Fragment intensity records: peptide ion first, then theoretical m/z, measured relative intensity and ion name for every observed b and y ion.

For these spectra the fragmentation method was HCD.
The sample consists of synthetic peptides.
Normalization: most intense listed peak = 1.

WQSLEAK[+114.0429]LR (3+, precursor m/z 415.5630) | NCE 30
1. 601.38=1.00 y4
2. 288.20=0.91 y2
3. 530.34=0.68 y3
4. 730.42=0.54 y5
5. 175.12=0.45 y1
6. 315.15=0.29 b2
7. 402.18=0.15 b3
8. 301.19=0.11 y4²⁺
9. 843.50=0.09 y6
10. 265.67=0.05 y3²⁺
11. 515.26=0.04 b4
12. 930.54=0.04 y7

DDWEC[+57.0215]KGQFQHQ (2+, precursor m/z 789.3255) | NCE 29
1. 284.14=1.00 y2
2. 744.34=0.57 y6
3. 674.30=0.51 y10²⁺
4. 417.14=0.35 b3
5. 1032.47=0.28 y8
6. 147.08=0.25 y1
7. 716.29=0.25 b11²⁺
8. 546.18=0.24 b4
9. 559.26=0.23 y4
10. 872.44=0.23 y7
11. 516.74=0.20 y8²⁺
12. 731.81=0.18 y11²⁺
13. 581.26=0.13 y9²⁺
14. 1161.51=0.13 y9
15. 412.19=0.12 y3
16. 1019.39=0.12 b8
17. 706.21=0.09 b5
18. 231.06=0.08 b2
19. 1294.52=0.08 b10
20. 1166.46=0.07 b9
21. 891.33=0.06 b7
22. 687.32=0.05 y5
23. 583.73=0.03 b9²⁺
24. 834.31=0.03 b6
25. 436.72=0.02 y7²⁺
26. 510.20=0.02 b8²⁺
27. 647.76=0.01 b10²⁺

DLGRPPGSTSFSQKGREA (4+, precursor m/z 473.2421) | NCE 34
1. 554.62=1.00 y16³⁺
2. 432.22=0.22 y4
3. 560.32=0.20 y5
4. 775.41=0.16 y7
5. 724.86=0.14 y14²⁺
6. 229.12=0.12 b2
7. 388.21=0.10 y7²⁺
8. 688.37=0.09 y6
9. 461.74=0.07 y8²⁺
10. 505.26=0.06 y9²⁺
11. 676.33=0.06 y13²⁺
12. 592.31=0.05 y17³⁺
13. 599.30=0.05 y11²⁺
14. 483.58=0.04 y14³⁺
15. 627.81=0.04 y12²⁺
16. 758.38=0.04 b15²⁺
17. 922.47=0.04 y8
18. 442.24=0.03 b4
19. 555.78=0.03 y10²⁺
20. 280.66=0.02 y5²⁺
21. 375.20=0.02 y3
22. 535.61=0.02 y15³⁺
23. 539.29=0.02 b5
24. 636.35=0.02 b6
25. 1009.51=0.02 y9

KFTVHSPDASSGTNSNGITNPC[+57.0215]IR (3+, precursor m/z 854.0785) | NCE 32
1. 760.38=1.00 y6
2. 545.29=0.71 y4
3. 930.48=0.42 y8
4. 659.33=0.33 y5
5. 1044.53=0.26 y9
6. 1131.56=0.19 y10
7. 873.46=0.18 y7
8. 700.38=0.17 b6
9. 613.35=0.16 b5
10. 175.12=0.12 y1
11. 1245.60=0.11 y11
12. 844.39=0.10 b17²⁺
13. 983.49=0.09 b9
14. 1070.53=0.08 b10
15. 715.34=0.07 b14²⁺
16. 658.32=0.06 b13²⁺
17. 912.46=0.06 b8
18. 448.23=0.05 y3
19. 758.85=0.05 b15²⁺
20. 288.20=0.04 y2
21. 476.29=0.04 b4
22. 607.79=0.04 b12²⁺
23. 1157.56=0.04 b11
24. 1214.58=0.04 b12
25. 1315.63=0.04 b13
26. 273.15=0.03 y4²⁺
27. 276.17=0.03 b2
28. 456.73=0.03 b8²⁺
29. 535.77=0.03 b10²⁺
30. 815.88=0.03 b16²⁺
31. 900.93=0.03 b18²⁺
32. 1429.67=0.03 b14
33. 377.22=0.02 b3
34. 492.25=0.02 b9²⁺
35. 579.28=0.02 b11²⁺
36. 1346.65=0.02 y12
37. 1403.67=0.02 y13
38. 1490.70=0.02 y14
39. 951.45=0.01 b19²⁺
40. 1008.47=0.01 b20²⁺
41. 1216.57=0.01 y23²⁺
42. 1577.73=0.01 y15

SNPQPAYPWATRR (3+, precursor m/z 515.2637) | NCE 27
1. 559.30=1.00 y9²⁺
2. 671.85=0.65 y11²⁺
3. 202.08=0.10 b2
4. 623.33=0.07 y10²⁺
5. 299.14=0.02 b3
6. 393.72=0.02 y6²⁺
7. 475.25=0.02 y7²⁺
8. 510.77=0.02 y8²⁺
9. 175.12=0.01 y1

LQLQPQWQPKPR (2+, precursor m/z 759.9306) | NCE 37
1. 1036.57=1.00 y8
2. 242.15=0.72 b2
3. 497.32=0.25 y4
4. 175.12=0.20 y1
5. 1277.71=0.17 y10
6. 355.23=0.15 b3
7. 811.46=0.13 y6
8. 272.17=0.11 y2
9. 1164.63=0.11 y9
10. 518.79=0.07 y8²⁺
11. 625.38=0.07 y5
12. 939.52=0.05 y7
13. 400.27=0.02 y3
14. 470.26=0.02 y7²⁺

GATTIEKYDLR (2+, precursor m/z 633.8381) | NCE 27
1. 288.20=1.00 y2
2. 979.47=0.34 b9
3. 823.43=0.28 y6
4. 569.81=0.21 y9²⁺
5. 519.28=0.13 y8²⁺
6. 694.39=0.13 y5
7. 566.29=0.11 y4
8. 936.51=0.11 y7
9. 1037.56=0.06 y8
10. 175.12=0.04 y1
11. 230.11=0.04 b3
12. 331.16=0.04 b4
13. 403.23=0.04 y3
14. 444.25=0.04 b5
15. 468.76=0.04 y7²⁺
16. 605.33=0.04 y10²⁺
17. 573.29=0.02 b6

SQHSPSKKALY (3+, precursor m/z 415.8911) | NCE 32
1. 182.08=1.00 y1
2. 353.16=0.31 b3
3. 494.30=0.30 y4
4. 216.10=0.29 b2
5. 806.48=0.26 y7
6. 440.19=0.25 b4
7. 515.79=0.23 y9²⁺
8. 295.17=0.15 y2
9. 622.39=0.12 y5
10. 403.74=0.11 y7²⁺
11. 447.26=0.11 y8²⁺
12. 476.25=0.11 b9²⁺
13. 709.42=0.09 y6
14. 893.51=0.09 y8
15. 440.74=0.07 b8²⁺
16. 532.80=0.05 b10²⁺
17. 752.37=0.03 b7
18. 220.60=0.02 b4²⁺

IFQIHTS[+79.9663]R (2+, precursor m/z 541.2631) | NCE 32
1. 389.22=1.00 b3
2. 261.16=0.60 b2
3. 175.12=0.36 y1
4. 580.22=0.19 y4
5. 693.31=0.19 y5
6. 639.36=0.11 b5
7. 968.43=0.10 y7
8. 502.30=0.08 b4
9. 484.72=0.05 y7²⁺
10. 821.37=0.04 y6

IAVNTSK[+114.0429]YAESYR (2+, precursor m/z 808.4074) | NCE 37
1. 788.36=1.00 y6
2. 185.13=0.75 b2
3. 1117.53=0.69 y8
4. 625.29=0.54 y5
5. 1332.62=0.54 y10
6. 1218.57=0.47 y9
7. 425.21=0.38 y3
8. 1030.50=0.33 y7
9. 175.12=0.26 y1
10. 554.26=0.24 y4
11. 1431.69=0.12 y11
12. 338.18=0.10 y2
13. 284.20=0.08 b3
14. 1502.72=0.04 y12
15. 515.75=0.03 y7²⁺

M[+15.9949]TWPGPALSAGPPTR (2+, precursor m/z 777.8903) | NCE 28
1. 1120.61=1.00 y12
2. 435.17=0.29 b3
3. 249.09=0.22 b2
4. 560.81=0.21 y12²⁺
5. 653.85=0.18 y13²⁺
6. 966.54=0.09 y10
7. 1023.56=0.09 y11
8. 685.36=0.07 y7
9. 527.29=0.04 y5
10. 704.37=0.04 y14²⁺
11. 470.27=0.03 y4
12. 798.45=0.03 y8
13. 1306.69=0.03 y13
14. 483.77=0.02 y10²⁺
15. 598.33=0.02 y6

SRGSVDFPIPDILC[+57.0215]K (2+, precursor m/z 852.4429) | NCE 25
1. 959.49=1.00 b9
2. 602.29=0.77 b6
3. 745.39=0.71 y6
4. 307.14=0.55 y2
5. 1102.60=0.55 y9
6. 1171.57=0.48 b11
7. 1397.74=0.44 b13
8. 533.31=0.41 y4
9. 749.36=0.29 b7
10. 420.23=0.25 y3
11. 1284.66=0.25 b12
12. 955.53=0.22 y8
13. 1557.77=0.13 b14
14. 642.83=0.12 b12²⁺
15. 147.11=0.11 y1
16. 699.37=0.06 b13²⁺
17. 779.39=0.06 b14²⁺
18. 1460.75=0.05 y13
19. 244.14=0.04 b2
20. 487.26=0.04 b5
21. 586.29=0.04 b11²⁺
22. 648.34=0.04 y5
23. 1217.62=0.04 y10